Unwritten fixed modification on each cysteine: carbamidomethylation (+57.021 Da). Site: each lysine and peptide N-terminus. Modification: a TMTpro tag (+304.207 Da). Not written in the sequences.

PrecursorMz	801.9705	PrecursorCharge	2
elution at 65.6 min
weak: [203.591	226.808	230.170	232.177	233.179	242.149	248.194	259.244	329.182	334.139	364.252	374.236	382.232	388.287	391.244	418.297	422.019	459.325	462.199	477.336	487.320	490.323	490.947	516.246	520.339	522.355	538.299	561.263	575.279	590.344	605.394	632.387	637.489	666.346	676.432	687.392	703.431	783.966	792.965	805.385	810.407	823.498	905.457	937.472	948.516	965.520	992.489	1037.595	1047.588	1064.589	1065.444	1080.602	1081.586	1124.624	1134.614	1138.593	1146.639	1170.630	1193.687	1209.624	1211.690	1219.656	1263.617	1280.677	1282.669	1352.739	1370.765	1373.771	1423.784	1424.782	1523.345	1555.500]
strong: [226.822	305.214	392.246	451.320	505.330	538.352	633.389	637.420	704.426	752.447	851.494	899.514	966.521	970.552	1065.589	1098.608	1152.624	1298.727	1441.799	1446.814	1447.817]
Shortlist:
#1 SIQAFDVSK: 99%
Chemical formula: C60[13C]14H121N13[15N]4O21 | Bonds covered: 8 of 8 | Taxon: Bdellovibrio bacteriovorus | Stretches of unproven order: none
Interpreted peaks: b6 = 966.521, b3 = 633.389, b1 = 392.246, y2 = 538.352, y3 = 637.420, b4 = 704.426, b7 = 1065.589, y4 = 752.447, b2 = 505.330, y1 = 451.320, y6 = 970.552, y5 = 899.514, b5 = 851.494, y7 = 1098.608, tag ion = 305.214, b8 = 1152.624, y8 = 1211.690, a2 = 477.336, a5 = 823.498, a3 = 605.394, precursor-H2O++ = 792.965, y7-NH3 = 1081.586, a4 = 676.432, b2-H2O = 487.320, a7 = 1037.595, y7-H2O = 1080.602, a1 = 364.252, y2-H2O = 520.339, b8-H2O = 1134.614, b4-NH3 = 687.392, b7-H2O = 1047.588, y8-H2O = 1193.687, a8 = 1124.624, int. QAFD = 462.199, b6-H2O = 948.516, int. IQ = 242.149, int. AFD = 334.139

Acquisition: The sample was prepared from Bdellovibrio bacteriovorus HD100. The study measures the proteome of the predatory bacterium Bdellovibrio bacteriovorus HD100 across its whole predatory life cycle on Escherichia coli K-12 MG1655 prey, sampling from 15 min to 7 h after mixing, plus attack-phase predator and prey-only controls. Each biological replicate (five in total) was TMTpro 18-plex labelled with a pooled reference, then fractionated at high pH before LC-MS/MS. The sample: strain: HD100 and K-12 MG1655; material: cell pellet; genotype: wild type; medium: Ca/HEPES buffer. Proteins were cut into peptides with trypsin. The mass spectrometer used for acquisition was Orbitrap Fusion Lumos.